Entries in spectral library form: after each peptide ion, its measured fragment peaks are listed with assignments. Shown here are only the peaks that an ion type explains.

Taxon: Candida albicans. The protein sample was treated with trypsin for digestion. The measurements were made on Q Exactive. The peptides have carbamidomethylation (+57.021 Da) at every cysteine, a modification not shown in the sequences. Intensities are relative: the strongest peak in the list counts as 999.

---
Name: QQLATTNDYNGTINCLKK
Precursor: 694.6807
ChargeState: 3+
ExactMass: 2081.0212
moz: [1047.563, 933.518, 854.406, 662.365, 353.183, 1030.544, 240.098, 147.112, 775.457, 524.278, 257.126, 762.376, 876.500, 548.326, 423.236, 424.223, 275.209, 239.115, 331.125, 228.135, 230.077, 352.198]
rel_int: [999, 772, 667, 408, 370, 291, 272, 182, 177, 165, 153, 148, 146, 136, 134, 116, 105, 103, 91, 89, 85, 83]
assignment: ["y9", "y8", "b8-H2O", "y5", "b3-NH3", "y9-NH3", "b2-NH3", "y1", "y6", "y9 2+", "b2", "y13-NH3 2+", "y7", "y4", "b4-H2O", "b4-NH3", "y2", "b2-H2O", "int(TND)", "int(IN)", "int(ND)", "b3-H2O"]
Estimated confidence: 0.99

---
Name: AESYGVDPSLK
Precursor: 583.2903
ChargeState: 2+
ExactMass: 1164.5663
moz: [444.283, 86.097, 136.076, 129.102, 715.401, 201.087, 173.092, 84.081, 223.108, 147.113, 102.055, 84.045, 965.479, 288.118, 189.087, 878.448, 559.303, 270.108, 217.082, 347.229, 251.102, 185.091, 157.097, 173.128, 242.184, 199.072, 201.123]
rel_int: [999, 754, 649, 507, 466, 432, 410, 365, 307, 246, 221, 164, 160, 147, 141, 135, 106, 101, 100, 83, 82, 77, 71, 70, 64, 61, 59]
assignment: ["y4", "imm L/I", "imm Y", "y1-H2O", "y7", "b2", "a2", "imm K-NH3", "int(SY-CO)", "y1", "imm E", "imm E-H2O", "y9", "b3", "int(ES-CO)", "y8", "y5", "b3-H2O", "int(ES)", "y3", "int(SY)", "int(PS)", "int(GV)", "int(SL-CO)", "y2-H2O", "int(ES-H2O)", "int(SL)"]
Estimated confidence: 0.99

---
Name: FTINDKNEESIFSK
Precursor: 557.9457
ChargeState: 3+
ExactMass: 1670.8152
moz: [129.103, 1423.712, 1310.627, 953.459, 221.128, 381.215, 234.146, 147.112, 249.124, 710.381, 581.333, 762.884, 329.184, 216.135]
rel_int: [999, 758, 555, 518, 512, 340, 334, 323, 266, 202, 199, 184, 108, 79]
assignment: ["y1-H2O", "y12", "y11", "y8", "a2", "y3", "y2", "y1", "b2", "y6", "y5", "y13 2+", "int(TIN)", "y2-H2O"]
Estimated confidence: 0.99

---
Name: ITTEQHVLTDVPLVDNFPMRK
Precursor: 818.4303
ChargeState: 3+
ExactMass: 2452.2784
moz: [1216.658, 1006.519, 907.450, 792.425, 1138.571, 531.312, 1237.646, 203.103, 809.414, 231.098, 1120.575, 1119.603, 211.144, 710.354, 514.286, 183.150, 922.500, 569.796, 619.330, 310.212, 610.316, 561.282, 213.160, 215.139, 185.165]
rel_int: [999, 731, 646, 529, 476, 425, 393, 279, 264, 250, 204, 201, 160, 158, 137, 131, 129, 108, 94, 92, 87, 83, 80, 80, 70]
assignment: ["y10", "y8", "y7", "y6", "b10", "y4", "b11", "int(TT)", "b7", "int(TE)", "b10-H2O", "y9", "int(PL)", "b6", "y4-NH3", "int(PL-CO)", "b8", "b10 2+", "b11 2+", "int(VPL)", "b11-H2O 2+", "b10-NH3 2+", "int(VL)", "b2", "int(VL-CO)"]
Estimated confidence: 0.99